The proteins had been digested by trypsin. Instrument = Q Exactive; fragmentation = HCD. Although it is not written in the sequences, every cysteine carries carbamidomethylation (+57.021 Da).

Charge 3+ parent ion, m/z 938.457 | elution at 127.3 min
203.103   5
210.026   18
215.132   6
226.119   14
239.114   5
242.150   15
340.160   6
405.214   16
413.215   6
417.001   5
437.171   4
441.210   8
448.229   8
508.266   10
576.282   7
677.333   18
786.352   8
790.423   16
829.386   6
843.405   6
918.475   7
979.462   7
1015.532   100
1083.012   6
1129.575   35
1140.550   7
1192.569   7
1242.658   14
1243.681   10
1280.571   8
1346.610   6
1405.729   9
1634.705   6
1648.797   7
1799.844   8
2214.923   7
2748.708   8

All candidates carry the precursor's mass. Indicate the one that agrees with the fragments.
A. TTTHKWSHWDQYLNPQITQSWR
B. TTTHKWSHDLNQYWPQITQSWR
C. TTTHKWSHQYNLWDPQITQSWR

A.

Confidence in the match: 0.99
Fragment ions:
ion	m/z
y8	1015.532
y9	1129.575
y5	677.333
y6	790.423
int QYL	405.214
int QI	242.150
int PQ	226.119
y10	1242.658
y8++	508.266
y11	1405.729
b4	441.210
b12++	786.352
y3	448.229
b10	1280.571
y7	918.475
y13	1648.797
y4	576.282
b8	979.462
int TTH	340.160
a4	413.215
b2	203.103
int TH	239.114